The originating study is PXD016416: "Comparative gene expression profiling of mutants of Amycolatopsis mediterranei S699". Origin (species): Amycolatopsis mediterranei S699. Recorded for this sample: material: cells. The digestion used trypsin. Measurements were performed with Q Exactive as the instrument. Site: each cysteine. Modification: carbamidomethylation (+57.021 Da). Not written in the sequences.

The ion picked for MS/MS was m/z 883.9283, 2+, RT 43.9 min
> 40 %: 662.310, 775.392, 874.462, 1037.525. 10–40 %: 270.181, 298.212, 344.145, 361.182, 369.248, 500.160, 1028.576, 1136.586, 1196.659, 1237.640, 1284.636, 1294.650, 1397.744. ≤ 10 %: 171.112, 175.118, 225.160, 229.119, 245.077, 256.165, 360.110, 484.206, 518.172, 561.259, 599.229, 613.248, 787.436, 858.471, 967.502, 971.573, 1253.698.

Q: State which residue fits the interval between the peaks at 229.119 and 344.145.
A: The gap equals 115.026 and corresponds to aspartate (D), which has a residue mass of 115.027.

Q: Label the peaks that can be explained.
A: y1 +R 175.118, y3 +GE 361.182, y5 +AE 561.259, y6 +T 662.310, y7 +L 775.392, y8 +V 874.462, y9 +Y 1037.525, y10 +V 1136.586, y11 +T 1237.640, y12 +G 1294.650, b2 +ID 229.119, b3 +D 344.145, b6-H2O 613.248, internal DE 245.077

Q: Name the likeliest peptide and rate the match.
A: IDDEGTVYVLTAEGER
Match confidence: 99%
Runners-up: -
Likely co-fragmented peptide: VAVVGSGPAGLAAAQQLTR, charge 2, m/z 883.50; its peaks: b2 171.112, b3 270.181, b4 369.248, y7 787.436, y8 858.471, y10 1028.576, y13 1253.698, y15 1397.744